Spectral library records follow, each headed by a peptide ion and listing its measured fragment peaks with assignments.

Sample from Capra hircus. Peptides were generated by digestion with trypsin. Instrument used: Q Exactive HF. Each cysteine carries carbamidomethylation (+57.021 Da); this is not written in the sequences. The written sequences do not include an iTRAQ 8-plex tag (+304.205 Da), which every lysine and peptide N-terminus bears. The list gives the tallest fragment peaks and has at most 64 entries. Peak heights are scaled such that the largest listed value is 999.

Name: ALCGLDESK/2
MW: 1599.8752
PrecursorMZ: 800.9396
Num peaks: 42
110.072 98
125.120 85
139.087 178
141.092 108
143.107 95
145.100 186
147.109 313
149.116 83
154.047 63
157.097 167
159.104 139
161.578 65
163.112 75
165.117 110
171.078 146
171.189 86
186.105 83
196.138 74
201.182 579
203.184 443
205.191 388
210.596 75
219.193 226
221.194 258
223.201 141
258.487 69
305.210 167 whole tag
314.850 72
348.250 83 a1
376.246 999 b1
451.316 150 y1
461.339 106 a2
489.332 330 b2
538.346 132 y2
649.368 134 b3
653.051 83
667.385 128 y3
706.382 123 b4
782.410 82 y4
934.497 275 b6
1296.669 297
1325.575 85
Match probability: 0.99

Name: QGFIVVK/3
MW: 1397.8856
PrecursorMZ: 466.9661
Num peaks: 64
101.071 62 immonium Q
102.055 36
110.071 121
129.103 75
130.086 47
136.075 31
139.087 59
141.091 124
141.104 52
143.107 56
145.100 111
147.109 171
149.117 56
153.107 238
159.104 46
163.111 41
171.149 116
177.102 150
181.619 31
185.164 81 IV-CO internal
195.088 33
201.182 293
203.183 271
205.190 126
213.115 51
213.160 40 IV internal
215.120 62
217.137 131
219.193 287
221.194 215
223.201 124
227.121 260
227.421 49
231.125 53
233.132 44
233.164 42
245.649 107
255.115 89
305.213 144 whole tag
322.236 46
323.221 30
330.196 36
332.201 52
343.882 33
405.273 57 a1
433.266 477 b1
450.312 57
451.314 871 y1
459.800 29
462.295 53 a2
473.263 34 b2-NH3
489.287 41
490.288 999 b2
550.382 458 y2
580.358 40
609.361 544 a3
620.336 28 b3-NH3
636.362 33
637.356 991 b3
649.453 135 y3
679.426 38
722.445 121 a4
750.441 385 b4
849.508 54 b5
Match probability: 0.99